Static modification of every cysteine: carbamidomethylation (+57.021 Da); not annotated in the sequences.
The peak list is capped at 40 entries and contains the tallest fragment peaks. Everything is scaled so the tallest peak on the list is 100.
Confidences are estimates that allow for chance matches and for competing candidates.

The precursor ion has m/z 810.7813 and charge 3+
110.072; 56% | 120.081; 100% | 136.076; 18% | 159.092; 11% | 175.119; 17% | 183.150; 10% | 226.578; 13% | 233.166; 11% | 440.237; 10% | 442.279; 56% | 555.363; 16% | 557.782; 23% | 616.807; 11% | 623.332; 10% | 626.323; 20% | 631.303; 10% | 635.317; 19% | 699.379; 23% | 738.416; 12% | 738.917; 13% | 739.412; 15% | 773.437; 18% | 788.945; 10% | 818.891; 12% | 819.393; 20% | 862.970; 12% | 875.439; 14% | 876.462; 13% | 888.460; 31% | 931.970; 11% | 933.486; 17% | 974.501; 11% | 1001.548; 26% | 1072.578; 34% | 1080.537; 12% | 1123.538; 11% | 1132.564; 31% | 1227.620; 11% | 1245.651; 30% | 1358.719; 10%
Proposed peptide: RSVYEPLQ(+0.98)TGLIAIDSMIPIGR - very likely
Formula: C108H180N28O33S
Backbone bonds with an ion: 11 of 21
Protein's organism: Arabidopsis thaliana
Observed mass: 2429.322 Da
Stretches of unproven order: R1-E5, P6-Q8, T9-G10, S16-M17, P19-G21
Annotation: imm Y (136.08) | y1 (175.12) | y4 (442.28) | y5 (555.36) | b10-H2O 2+ (557.78) | b11 2+ (623.33) | b5 (635.32) | y7 (773.44) | y8 (888.46) | b8 (974.50) | y9 (1001.55) | y10 (1072.58) | b10 (1132.56) | b11 (1245.65)

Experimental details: Species of origin: Arabidopsis thaliana. Recorded for this sample: strain: Col-0; genotype: wild type; treatment: 15N metabolic labelling. Digestion: trypsin. Instrument: Orbitrap Exploris 240, HCD.